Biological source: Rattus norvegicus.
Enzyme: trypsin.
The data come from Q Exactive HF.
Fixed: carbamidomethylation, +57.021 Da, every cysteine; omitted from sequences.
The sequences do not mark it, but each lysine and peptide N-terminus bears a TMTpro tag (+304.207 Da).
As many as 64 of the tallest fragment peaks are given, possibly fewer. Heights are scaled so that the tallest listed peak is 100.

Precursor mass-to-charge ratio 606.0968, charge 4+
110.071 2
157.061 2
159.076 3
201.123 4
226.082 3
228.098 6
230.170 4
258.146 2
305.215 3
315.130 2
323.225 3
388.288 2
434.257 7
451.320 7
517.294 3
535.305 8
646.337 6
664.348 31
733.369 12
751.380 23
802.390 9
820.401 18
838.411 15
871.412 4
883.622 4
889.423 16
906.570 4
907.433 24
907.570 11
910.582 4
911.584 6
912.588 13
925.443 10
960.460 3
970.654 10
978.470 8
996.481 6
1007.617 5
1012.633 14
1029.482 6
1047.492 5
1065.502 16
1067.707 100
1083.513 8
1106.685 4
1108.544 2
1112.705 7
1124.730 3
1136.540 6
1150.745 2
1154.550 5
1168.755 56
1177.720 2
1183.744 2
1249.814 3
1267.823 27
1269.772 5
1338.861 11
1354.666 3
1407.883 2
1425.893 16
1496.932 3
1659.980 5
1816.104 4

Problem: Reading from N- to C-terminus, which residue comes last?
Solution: Residue: lysine (K).

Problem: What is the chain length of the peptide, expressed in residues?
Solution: A total of 15 residues.

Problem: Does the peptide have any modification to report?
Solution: None to report.

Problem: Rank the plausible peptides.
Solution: ETESSSASAVTPSKK
ID confidence: 99%
Close rivals: none found

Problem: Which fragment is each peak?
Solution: y1 = 451.320 | y2 = 883.622 | y3 = 970.654 | y4 = 1067.707 | y5 = 1168.755 | y6 = 1267.823 | y7 = 1338.861 | y8 = 1425.893 | y9 = 1496.932 | b1 = 434.257 | b2 = 535.305 | b3 = 664.348 | b4 = 751.380 | b5 = 838.411 | b6 = 925.443 | b7 = 996.481 | b8 = 1083.513 | b9 = 1154.550 | b11 = 1354.666 | y5-H2O = 1150.745 | y6-H2O = 1249.814 | y8-H2O = 1407.883 | b2-H2O = 517.294 | b3-H2O = 646.337 | b4-H2O = 733.369 | b5-H2O = 820.401 | b6-H2O = 907.433 | b7-H2O = 978.470 | b8-H2O = 1065.502 | b9-H2O = 1136.540 | internal SA = 159.076 | internal VT = 201.123 | internal SAV = 258.146 | whole tag = 305.215

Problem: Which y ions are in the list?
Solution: y1, y2, y3, y4, y5, y6, y7, y8 and y9.